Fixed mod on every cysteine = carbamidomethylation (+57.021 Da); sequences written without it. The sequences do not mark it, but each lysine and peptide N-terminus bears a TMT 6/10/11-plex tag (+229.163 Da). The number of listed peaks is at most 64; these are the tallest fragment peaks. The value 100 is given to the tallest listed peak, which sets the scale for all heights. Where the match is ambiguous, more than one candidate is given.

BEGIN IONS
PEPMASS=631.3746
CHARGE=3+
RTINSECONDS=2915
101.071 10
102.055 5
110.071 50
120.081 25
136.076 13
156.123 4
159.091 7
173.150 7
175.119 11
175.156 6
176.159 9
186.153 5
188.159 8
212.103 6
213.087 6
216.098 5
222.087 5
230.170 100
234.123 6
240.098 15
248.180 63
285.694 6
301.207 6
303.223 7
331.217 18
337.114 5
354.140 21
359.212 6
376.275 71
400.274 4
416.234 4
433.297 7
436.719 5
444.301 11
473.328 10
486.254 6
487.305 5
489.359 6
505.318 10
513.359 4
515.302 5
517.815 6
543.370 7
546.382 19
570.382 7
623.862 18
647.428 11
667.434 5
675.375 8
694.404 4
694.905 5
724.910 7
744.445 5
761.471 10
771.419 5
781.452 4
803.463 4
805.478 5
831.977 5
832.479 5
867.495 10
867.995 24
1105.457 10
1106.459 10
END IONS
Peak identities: 376.275 [y1+ +K]; 505.318 [y2+ +E]; 517.815 [y5++ +GKD]; 675.375 [y7++ +WE]; 724.910 [y8++ +V]; 781.452 [y9++ +I]; 331.217 [b1+ +T]; 444.301 [b2+ +I]; 543.370 [b3+ +V]; 694.404 [b8++]; 487.305 [y2-H2O+]; 303.223 [a1+]; 102.055 [imm. E]; 159.091 [imm. W]; 230.170 [whole tag]; 694.905 [b8++ isotope]
Likeliest peptide: TIVWEGKDEK
Chance of being right: 99%
Calculated mass: 1891.1023 Da
Mass error: -0.2 ppm
Protein: GDP-mannose 4,6 dehydratase (GMDS, A0A669F161)
Neutral mass: 1891.102 Da

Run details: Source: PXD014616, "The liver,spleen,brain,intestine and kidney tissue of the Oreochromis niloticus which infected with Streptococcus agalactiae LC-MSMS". Sampled organism(s): Oreochromis niloticus niloticus. Experimental condition: fraction: 10. Digested with trypsin. The instrument in this experiment was Q Exactive; ions were fragmented by HCD.